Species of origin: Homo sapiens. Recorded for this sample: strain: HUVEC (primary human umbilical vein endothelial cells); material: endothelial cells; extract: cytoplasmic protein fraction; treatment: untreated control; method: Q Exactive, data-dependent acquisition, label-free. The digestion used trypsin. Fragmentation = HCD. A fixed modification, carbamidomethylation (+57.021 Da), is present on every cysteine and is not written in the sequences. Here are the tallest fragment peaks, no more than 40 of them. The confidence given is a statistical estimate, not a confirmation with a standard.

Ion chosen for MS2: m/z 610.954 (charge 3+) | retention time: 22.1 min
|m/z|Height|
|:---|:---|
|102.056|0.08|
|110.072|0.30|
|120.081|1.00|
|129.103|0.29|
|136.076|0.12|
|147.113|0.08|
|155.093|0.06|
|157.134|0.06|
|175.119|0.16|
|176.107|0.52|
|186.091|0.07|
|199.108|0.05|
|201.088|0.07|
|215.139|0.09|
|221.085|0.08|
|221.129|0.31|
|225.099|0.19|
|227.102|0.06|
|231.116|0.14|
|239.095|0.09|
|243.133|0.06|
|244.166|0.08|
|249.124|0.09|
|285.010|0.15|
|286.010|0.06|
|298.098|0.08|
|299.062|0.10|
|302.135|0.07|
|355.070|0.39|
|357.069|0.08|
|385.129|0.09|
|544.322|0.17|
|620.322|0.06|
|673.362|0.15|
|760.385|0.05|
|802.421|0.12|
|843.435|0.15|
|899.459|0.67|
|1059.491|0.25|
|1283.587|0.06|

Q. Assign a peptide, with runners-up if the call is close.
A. FTEAVSHCPEEGQLAR
Estimated confidence: secure, 99%
Could also be: n/a

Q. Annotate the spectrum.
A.
- Imm-E, 102.056
- Imm-H, 110.072
- Imm-F, 120.081
- y1, 175.119
- internal-PE-CO, 199.108
- internal-EA, 201.088
- a2, 221.129
- internal-SH, 225.099
- internal-PE, 227.102
- b2-H2O, 231.116
- b2, 249.124
- internal-HC, 298.098
- internal-TEA, 302.135
- internal-SHC, 385.129
- y5, 544.322
- y6, 673.362
- y8, 899.459
- y9, 1059.491
- y11, 1283.587

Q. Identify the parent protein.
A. Rho GTPase-activating protein 31 (ARHGAP31, Q2M1Z3), residues 115 to 130.